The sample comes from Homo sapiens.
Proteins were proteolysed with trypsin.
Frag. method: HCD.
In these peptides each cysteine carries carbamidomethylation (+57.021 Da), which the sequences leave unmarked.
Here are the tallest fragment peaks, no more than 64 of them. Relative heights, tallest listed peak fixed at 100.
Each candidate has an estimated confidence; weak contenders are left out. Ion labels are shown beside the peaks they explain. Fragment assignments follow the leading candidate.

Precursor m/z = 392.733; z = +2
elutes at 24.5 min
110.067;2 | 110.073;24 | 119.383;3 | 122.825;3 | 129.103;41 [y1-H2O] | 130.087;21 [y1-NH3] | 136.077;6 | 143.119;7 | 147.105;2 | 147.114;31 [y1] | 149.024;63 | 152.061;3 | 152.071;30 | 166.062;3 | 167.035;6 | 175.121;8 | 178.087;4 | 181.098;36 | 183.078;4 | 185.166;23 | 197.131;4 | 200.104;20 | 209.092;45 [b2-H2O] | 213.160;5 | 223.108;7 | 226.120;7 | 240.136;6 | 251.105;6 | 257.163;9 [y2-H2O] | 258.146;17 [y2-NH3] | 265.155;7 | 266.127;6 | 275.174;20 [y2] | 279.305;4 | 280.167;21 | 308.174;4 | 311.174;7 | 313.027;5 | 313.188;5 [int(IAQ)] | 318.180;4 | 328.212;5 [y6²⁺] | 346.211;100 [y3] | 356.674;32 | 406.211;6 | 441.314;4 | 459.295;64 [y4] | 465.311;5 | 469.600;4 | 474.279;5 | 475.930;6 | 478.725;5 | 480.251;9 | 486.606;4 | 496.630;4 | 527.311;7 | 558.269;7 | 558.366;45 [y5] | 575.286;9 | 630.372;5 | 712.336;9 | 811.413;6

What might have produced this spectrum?
EPVIAQK (99%)